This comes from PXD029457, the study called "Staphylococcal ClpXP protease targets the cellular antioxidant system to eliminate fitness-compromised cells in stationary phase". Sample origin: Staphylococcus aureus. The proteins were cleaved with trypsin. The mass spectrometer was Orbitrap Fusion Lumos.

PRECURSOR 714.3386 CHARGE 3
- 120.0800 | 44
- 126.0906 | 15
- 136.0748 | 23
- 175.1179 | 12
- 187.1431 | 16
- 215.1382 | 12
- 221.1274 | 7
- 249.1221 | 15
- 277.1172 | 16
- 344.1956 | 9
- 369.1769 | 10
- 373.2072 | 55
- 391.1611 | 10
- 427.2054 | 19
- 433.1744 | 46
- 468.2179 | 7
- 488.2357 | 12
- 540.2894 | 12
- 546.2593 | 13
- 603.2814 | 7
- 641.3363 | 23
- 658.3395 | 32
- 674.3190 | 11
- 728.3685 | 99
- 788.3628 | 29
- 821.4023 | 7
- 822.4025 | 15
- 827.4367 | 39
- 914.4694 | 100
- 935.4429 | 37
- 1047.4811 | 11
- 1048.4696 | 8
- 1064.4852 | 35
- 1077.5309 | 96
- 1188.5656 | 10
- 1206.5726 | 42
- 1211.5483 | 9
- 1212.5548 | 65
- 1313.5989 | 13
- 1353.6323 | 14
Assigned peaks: 175.1179 is y_1; 427.2054 is y_3; 540.2894 is y_4; 641.3363 is y_5; 728.3685 is y_6; 827.4367 is y_7; 914.4694 is y_8; 1077.5309 is y_9; 1206.5726 is y_10; 1353.6323 is y_11; 433.1744 is b_3; 546.2593 is b_4; 603.2814 is b_5; 674.3190 is b_6; 788.3628 is b_7; 468.2179 is b_8 2+; 1188.5656 is y_10-H2O; 369.1769 is b_3-CH4SO; 187.1431 is int. TL-CO; 215.1382 is int. TL; 249.1221 is int. FE-CO; 277.1172 is int. FE; 391.1611 is int. NFE; 120.0800 is immonium F; 136.0748 is immonium Y
Candidate sequences:
1. (ac)-M(ox)DKLGANFEYSVSTLHDR (medium, 70%)
2. M(ox)DK(ac)LGANFEYSVSTLHDR (very low, 15%)